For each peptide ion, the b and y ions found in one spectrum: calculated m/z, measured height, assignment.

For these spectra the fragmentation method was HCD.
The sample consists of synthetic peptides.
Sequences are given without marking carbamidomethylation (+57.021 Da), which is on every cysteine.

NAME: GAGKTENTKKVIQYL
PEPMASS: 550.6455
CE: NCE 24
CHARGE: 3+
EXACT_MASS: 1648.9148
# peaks
add_peak(129.066, 12) = b2+
add_peak(132.102, 31) = y1+
add_peak(186.087, 1) = b3+
add_peak(295.165, 81) = y2+
add_peak(314.182, 3) = b4+
add_peak(380.185, 3) = b8++
add_peak(415.230, 2) = b5+
add_peak(423.224, 6) = y3+
add_peak(444.233, 2) = b9++
add_peak(446.287, 1) = y7++
add_peak(496.811, 2) = y8++
add_peak(536.308, 6) = y4+
add_peak(553.832, 5) = y9++
add_peak(557.814, 12) = b11++
add_peak(614.356, 30) = b12++
add_peak(658.315, 4) = b7+
add_peak(668.877, 11) = y11++
add_peak(678.386, 100) = b13++
add_peak(732.925, 2) = y12++
add_peak(759.917, 44) = b14++
add_peak(761.435, 19) = y13++
add_peak(763.471, 3) = y6+
add_peak(887.458, 3) = b9+
add_peak(891.566, 1) = y7+

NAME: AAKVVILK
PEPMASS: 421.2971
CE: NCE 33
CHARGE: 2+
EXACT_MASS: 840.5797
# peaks
add_peak(143.081, 23) = b2+
add_peak(147.113, 100) = y1+
add_peak(260.197, 66) = y2+
add_peak(271.176, 14) = b3+
add_peak(350.260, 32) = y6++
add_peak(370.245, 50) = b4+
add_peak(373.281, 34) = y3+
add_peak(385.779, 29) = y7++
add_peak(469.313, 54) = b5+
add_peak(472.349, 46) = y4+
add_peak(571.418, 99) = y5+
add_peak(582.397, 42) = b6+
add_peak(695.481, 7) = b7+
add_peak(699.513, 50) = y6+
add_peak(770.550, 15) = y7+

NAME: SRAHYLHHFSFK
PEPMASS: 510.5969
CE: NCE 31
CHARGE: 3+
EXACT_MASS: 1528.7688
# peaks
add_peak(147.113, 86) = y1+
add_peak(226.622, 11) = b4++
add_peak(244.140, 3) = b2+
add_peak(294.181, 28) = y2+
add_peak(308.154, 43) = b5++
add_peak(333.174, 43) = y5++
add_peak(364.696, 15) = b6++
add_peak(381.213, 32) = y3+
add_peak(401.703, 55) = y6++
add_peak(433.225, 34) = b7++
add_peak(452.236, 94) = b4+
add_peak(501.754, 100) = b8++
add_peak(528.282, 65) = y4+
add_peak(539.777, 10) = y8++
add_peak(575.289, 43) = b9++
add_peak(608.307, 6) = y9++
add_peak(615.300, 61) = b5+
add_peak(618.805, 61) = b10++
add_peak(643.825, 10) = y10++
add_peak(665.341, 79) = y5+
add_peak(692.339, 24) = b11++
add_peak(728.384, 98) = b6+
add_peak(802.399, 45) = y6+
add_peak(865.443, 96) = b7+
add_peak(915.484, 10) = y7+
add_peak(1002.502, 4) = b8+

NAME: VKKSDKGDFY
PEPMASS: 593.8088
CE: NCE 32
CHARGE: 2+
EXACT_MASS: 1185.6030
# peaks
add_peak(182.081, 17) = y1+
add_peak(228.171, 17) = b2+
add_peak(329.150, 12) = y2+
add_peak(429.738, 9) = b8++
add_peak(480.227, 12) = y8++
add_peak(503.272, 20) = b9++
add_peak(544.275, 57) = y9++
add_peak(558.325, 3) = b5+
add_peak(629.293, 14) = y5+
add_peak(686.420, 3) = b6+
add_peak(744.320, 6) = y6+
add_peak(831.352, 46) = y7+
add_peak(858.468, 12) = b8+
add_peak(959.447, 100) = y8+
add_peak(1005.536, 7) = b9+
add_peak(1087.542, 6) = y9+

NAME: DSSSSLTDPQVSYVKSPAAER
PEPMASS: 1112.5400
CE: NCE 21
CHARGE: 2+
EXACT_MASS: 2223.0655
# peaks
add_peak(175.119, 10) = y1+
add_peak(304.162, 4) = y2+
add_peak(464.162, 4) = b5+
add_peak(543.289, 20) = y5+
add_peak(577.246, 10) = b6+
add_peak(630.321, 21) = y6+
add_peak(678.294, 7) = b7+
add_peak(716.383, 88) = y13++
add_peak(758.416, 11) = y7+
add_peak(793.321, 100) = b8+
add_peak(824.420, 6) = y15++
add_peak(857.484, 9) = y8+
add_peak(880.963, 6) = y16++
add_peak(924.479, 5) = y17++
add_peak(967.995, 3) = y18++
add_peak(1018.432, 3) = b10+
add_peak(1020.547, 8) = y9+
add_peak(1055.027, 45) = y20++
add_peak(1107.579, 23) = y10+
add_peak(1117.501, 12) = b11+
add_peak(1206.648, 4) = y11+
add_peak(1431.759, 99) = y13+
add_peak(1466.665, 5) = b14+
add_peak(1546.786, 6) = y14+
add_peak(1594.760, 5) = b15+
add_peak(1647.834, 7) = y15+
add_peak(1681.792, 6) = b16+

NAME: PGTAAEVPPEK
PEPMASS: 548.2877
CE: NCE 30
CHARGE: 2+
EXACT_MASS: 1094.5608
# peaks
add_peak(147.113, 29) = y1+
add_peak(155.081, 24) = b2+
add_peak(256.129, 18) = b3+
add_peak(327.166, 12) = b4+
add_peak(373.208, 12) = y3+
add_peak(398.203, 6) = b5+
add_peak(470.261, 100) = y4+
add_peak(527.246, 18) = b6+
add_peak(569.329, 12) = y5+
add_peak(626.314, 18) = b7+
add_peak(698.372, 12) = y6+
add_peak(769.409, 29) = y7+
add_peak(840.446, 18) = y8+
add_peak(941.494, 12) = y9+
add_peak(949.463, 24) = b10+
add_peak(998.515, 29) = y10+

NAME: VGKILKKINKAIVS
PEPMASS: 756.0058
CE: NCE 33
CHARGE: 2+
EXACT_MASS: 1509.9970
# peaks
add_peak(205.118, 9) = y2+
add_peak(285.192, 27) = b3+
add_peak(398.276, 55) = b4+
add_peak(511.360, 26) = b5+
add_peak(517.334, 5) = y5+
add_peak(561.890, 22) = b10++
add_peak(597.408, 57) = b11++
add_peak(639.455, 7) = b6+
add_peak(653.950, 100) = b12++
add_peak(703.484, 76) = b13++
add_peak(706.472, 3) = y13++
add_peak(744.461, 3) = y7+
add_peak(872.556, 10) = y8+
add_peak(880.634, 12) = b8+
add_peak(994.677, 7) = b9+
add_peak(1000.651, 11) = y9+
add_peak(1113.735, 9) = y10+
add_peak(1122.772, 8) = b10+
add_peak(1193.809, 6) = b11+
add_peak(1306.893, 3) = b12+